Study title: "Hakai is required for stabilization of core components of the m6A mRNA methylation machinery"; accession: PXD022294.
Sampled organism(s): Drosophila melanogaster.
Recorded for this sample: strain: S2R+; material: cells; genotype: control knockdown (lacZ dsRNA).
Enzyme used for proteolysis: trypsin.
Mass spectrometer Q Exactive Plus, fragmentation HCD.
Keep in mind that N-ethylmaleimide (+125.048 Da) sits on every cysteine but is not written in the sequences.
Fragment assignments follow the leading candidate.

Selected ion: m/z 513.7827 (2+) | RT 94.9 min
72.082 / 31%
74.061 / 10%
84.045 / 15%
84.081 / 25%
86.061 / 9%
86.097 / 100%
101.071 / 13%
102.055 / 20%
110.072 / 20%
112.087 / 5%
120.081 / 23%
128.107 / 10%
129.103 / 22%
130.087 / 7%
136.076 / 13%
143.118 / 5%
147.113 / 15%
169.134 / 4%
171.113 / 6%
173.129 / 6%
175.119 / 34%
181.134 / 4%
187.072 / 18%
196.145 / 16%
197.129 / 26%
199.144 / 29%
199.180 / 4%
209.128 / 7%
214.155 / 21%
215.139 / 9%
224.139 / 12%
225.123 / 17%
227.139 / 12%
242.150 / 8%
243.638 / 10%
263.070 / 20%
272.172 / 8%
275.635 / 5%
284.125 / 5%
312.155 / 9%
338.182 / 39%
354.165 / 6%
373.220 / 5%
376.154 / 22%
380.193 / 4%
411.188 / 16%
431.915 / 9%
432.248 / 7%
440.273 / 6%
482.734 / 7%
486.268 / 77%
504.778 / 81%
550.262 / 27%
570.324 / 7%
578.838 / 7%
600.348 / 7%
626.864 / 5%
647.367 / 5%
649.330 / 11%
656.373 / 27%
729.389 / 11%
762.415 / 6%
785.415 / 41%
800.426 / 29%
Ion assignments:
175.119 y1 +R
486.268 y4 +PVD
243.638 y4^2+
656.373 y6 +GL
785.415 y7 +E
242.150 b2 +QL
224.139 b2-18
225.123 b2-17
354.165 b3-17
411.188 b4-17
101.071 a1
214.155 a2
504.778 parent-18^2+
143.118 internal GL-28
169.134 internal PV-28
171.113 internal GL
187.072 internal EG
197.129 internal PV
312.155 internal PVD
72.082 imm. V
84.045 imm. E-18
86.097 imm. L/I
102.055 imm. E
112.087 imm. R-17
Best hit: QLEGLPVDR (confidence 99%)
PTMs: none
Error: +0.3 ppm
Intensity explained: 55%
Cleavages seen: 4 of 8
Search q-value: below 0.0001
Species: Drosophila melanogaster
Neutral mass: 1025.551 Da
Apparently also in the isolation window: M[Oxidation]DLVPDYR, charge 2, m/z 512.74; its peaks: b2 263.070, y2 338.182, b3 376.154, y4 550.262, y5 649.330, y6 762.415